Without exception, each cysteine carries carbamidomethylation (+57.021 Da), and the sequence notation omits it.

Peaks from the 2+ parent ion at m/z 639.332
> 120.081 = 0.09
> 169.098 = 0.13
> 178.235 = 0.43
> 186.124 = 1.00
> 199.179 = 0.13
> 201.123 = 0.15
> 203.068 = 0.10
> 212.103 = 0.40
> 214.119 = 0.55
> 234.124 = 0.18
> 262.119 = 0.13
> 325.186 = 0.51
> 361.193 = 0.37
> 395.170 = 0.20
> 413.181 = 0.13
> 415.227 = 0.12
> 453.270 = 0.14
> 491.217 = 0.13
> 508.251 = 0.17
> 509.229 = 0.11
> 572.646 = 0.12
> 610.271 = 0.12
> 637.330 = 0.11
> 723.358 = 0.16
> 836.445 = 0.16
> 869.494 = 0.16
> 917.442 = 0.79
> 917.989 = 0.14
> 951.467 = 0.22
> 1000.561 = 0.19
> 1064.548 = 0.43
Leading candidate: NVLDLLM[+15.9949]ANMK
Match confidence: tentative, 55%
Not ruled out: NVLDLLMANM[+15.9949]K (tentative, 45%)
Protein: Maternal protein tudor-like isoform X1 (LOC113498000, A0A7E5VZE7)
Ions assigned, assuming the first: 186.12 = a2; 214.12 = b2; 610.27 = y5; 723.36 = y6; 836.45 = y7; 951.47 = y8; 1064.55 = y9

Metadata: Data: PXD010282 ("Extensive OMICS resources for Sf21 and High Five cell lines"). Species in the dataset: Spodoptera frugiperda and Trichoplusia ni. Sample details: strain: High Five; material: cells; extract: tryptic peptides, high pH reversed-phase prefractionated; method: MaxQuant Andromeda peak list, HCD FTMS. Digestion enzyme: trypsin. The software merged each recognised isotope cluster into one peak at charge 1.